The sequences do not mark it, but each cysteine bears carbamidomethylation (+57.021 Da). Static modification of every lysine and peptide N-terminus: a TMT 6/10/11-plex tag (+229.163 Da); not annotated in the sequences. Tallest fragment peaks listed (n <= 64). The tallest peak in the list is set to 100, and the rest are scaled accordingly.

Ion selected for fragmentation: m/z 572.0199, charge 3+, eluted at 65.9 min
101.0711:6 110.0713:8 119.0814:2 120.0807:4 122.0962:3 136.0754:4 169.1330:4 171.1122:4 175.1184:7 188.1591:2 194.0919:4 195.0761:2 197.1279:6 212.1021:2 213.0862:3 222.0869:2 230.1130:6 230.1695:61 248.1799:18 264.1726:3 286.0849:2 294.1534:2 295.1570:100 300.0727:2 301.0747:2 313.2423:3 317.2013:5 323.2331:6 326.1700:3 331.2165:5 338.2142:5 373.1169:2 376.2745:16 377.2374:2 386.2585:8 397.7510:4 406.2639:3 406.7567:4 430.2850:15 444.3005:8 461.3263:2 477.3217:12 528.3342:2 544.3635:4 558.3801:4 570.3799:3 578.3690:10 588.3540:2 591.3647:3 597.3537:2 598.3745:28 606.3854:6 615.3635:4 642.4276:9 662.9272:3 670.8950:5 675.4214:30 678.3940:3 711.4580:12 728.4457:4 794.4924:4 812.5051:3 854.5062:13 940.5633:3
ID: SLPALTQVPTTK (confidence 99%)
Modified residues: only the fixed ones; Theoretical neutral mass: 1713.0442 Da; Mass error: -3.7 ppm; Bond coverage: 10 of 11; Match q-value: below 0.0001; Protein: La-related protein 4B (Larp4b, Q6A0A2); Species: Mus musculus; Measured neutral mass: 1713.038 Da; Residues whose order the peaks leave open: P3-A4
Annotation: y1 at 376.2745 | y2 at 477.3217 | y3 at 578.3690 | y4 at 675.4214 | y4^2 at 338.2142 | b1 at 317.2013 | b2 at 430.2850 | b4 at 598.3745 | b5 at 711.4580 | b6 at 812.5051 | b7 at 940.5633 | b6-H2O at 794.4924 | a4 at 570.3799 | imm. Q at 101.0711 | tag ion at 230.1695

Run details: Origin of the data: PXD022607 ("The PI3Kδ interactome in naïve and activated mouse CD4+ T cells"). Species: Mus musculus. Sample details: material: CD4+ T cell blasts; extract: streptavidin affinity purification; mixed: p110δ-AviTag vs control pull-down, unstimulated vs TCR-stimulated. The peptides come from proteins digested with trypsin. The fragmentation method was HCD, and the measurements were made on Q Exactive Plus.